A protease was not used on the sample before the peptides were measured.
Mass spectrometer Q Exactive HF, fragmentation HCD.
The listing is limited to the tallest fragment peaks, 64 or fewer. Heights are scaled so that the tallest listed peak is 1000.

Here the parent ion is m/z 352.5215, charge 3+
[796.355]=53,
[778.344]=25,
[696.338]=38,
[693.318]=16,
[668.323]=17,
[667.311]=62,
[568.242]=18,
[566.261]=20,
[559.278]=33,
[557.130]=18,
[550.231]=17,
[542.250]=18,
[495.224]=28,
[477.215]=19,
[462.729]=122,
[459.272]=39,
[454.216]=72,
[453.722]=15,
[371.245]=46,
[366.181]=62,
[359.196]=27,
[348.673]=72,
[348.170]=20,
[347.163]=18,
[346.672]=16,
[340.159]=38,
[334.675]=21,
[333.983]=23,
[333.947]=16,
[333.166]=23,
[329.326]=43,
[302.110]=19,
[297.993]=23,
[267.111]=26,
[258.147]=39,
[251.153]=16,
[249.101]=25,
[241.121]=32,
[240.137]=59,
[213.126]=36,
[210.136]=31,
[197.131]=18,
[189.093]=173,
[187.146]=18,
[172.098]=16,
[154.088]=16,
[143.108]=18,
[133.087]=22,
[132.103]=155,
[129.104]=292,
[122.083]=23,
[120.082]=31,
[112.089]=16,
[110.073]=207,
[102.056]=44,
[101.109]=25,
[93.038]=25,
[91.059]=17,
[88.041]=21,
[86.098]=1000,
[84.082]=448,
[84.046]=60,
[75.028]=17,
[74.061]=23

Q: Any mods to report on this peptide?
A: No reportable modification.

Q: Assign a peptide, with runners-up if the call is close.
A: KETAEHLDL, 99%

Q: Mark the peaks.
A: 132.103 (y1) | 258.147 (b2) | 359.196 (b3) | 559.278 (b5) | 696.338 (b6) | 348.673 (b6²⁺) | 462.729 (b8²⁺) | 240.137 (b2-H2O) | 241.121 (b2-NH3) | 542.250 (b5-NH3) | 340.159 (b6-NH3²⁺) | 453.722 (b8-H2O²⁺) | 454.216 (b8-NH3²⁺) | 101.109 (a1) | 249.101 (int. EH-H2O) | 251.153 (int. HL) | 267.111 (int. EH) | 366.181 (int. HLD) | 495.224 (int. EHLD) | 74.061 (imm(T)) | 84.046 (imm(E-H2O)) | 84.082 (imm(K-NH3)) | 86.098 (imm(L/I)) | 88.041 (imm(D)) | 102.056 (imm(E)) | 110.073 (imm(H))

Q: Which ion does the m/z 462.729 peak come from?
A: The identity of the m/z 462.729 peak is b8²⁺: the first 8 residues (KETAEHLD), charge 2+.

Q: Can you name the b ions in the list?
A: b2, b3, b5, b6 and b8.

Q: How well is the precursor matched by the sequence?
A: Theoretical m/z 352.5171; mass error +12.5 ppm.

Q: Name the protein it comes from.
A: Liprin-beta-1 (PPFIBP1, Q86W92), residues 549 to 557.